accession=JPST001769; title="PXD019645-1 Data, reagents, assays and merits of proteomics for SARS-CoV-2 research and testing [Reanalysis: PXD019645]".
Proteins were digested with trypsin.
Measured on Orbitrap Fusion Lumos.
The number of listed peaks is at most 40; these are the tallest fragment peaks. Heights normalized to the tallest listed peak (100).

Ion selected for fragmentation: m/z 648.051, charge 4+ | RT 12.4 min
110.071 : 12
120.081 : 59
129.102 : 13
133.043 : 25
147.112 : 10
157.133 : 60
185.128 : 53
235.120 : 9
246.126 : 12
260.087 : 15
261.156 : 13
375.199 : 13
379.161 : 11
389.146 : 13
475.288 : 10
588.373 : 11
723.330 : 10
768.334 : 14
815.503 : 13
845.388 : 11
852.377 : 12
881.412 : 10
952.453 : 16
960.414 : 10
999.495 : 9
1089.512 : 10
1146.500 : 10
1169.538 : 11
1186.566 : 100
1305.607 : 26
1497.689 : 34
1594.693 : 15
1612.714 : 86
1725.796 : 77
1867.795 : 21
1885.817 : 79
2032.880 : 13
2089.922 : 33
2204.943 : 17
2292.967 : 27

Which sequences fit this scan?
{"IALSDGFC[Carbamidomethyl]IDSSHPHALDFMNNK": "99%"}

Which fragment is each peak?
110.071 -> imm(H), 120.081 -> imm(F), 129.102 -> y1-H2O, 133.043 -> imm(C(cam)), 147.112 -> y1, 157.133 -> a2, 185.128 -> b2, 235.120 -> int(HP), 260.087 -> int(SDG), 261.156 -> y2, 375.199 -> y3, 389.146 -> int(C[Carbamidomethyl]ID), 768.334 -> y6, 881.412 -> y7, 952.453 -> y8, 1089.512 -> y9, 1146.500 -> y20(2+), 1169.538 -> y10-NH3, 1186.566 -> y10, 1305.607 -> y11-H2O, 1497.689 -> y13, 1594.693 -> y14-H2O, 1612.714 -> y14, 1725.796 -> y15, 1885.817 -> y16, 2032.880 -> y17, 2089.922 -> y18, 2204.943 -> y19

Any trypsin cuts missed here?
None present.

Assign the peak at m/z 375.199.
At m/z 375.199 the ion is y3, which denotes the last 3 residues (NNK), charge 1+.

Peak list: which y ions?
y1, y2, y3, y6, y7, y8, y9, y10, y13, y14, y15, y16, y17, y18, y19 and y20.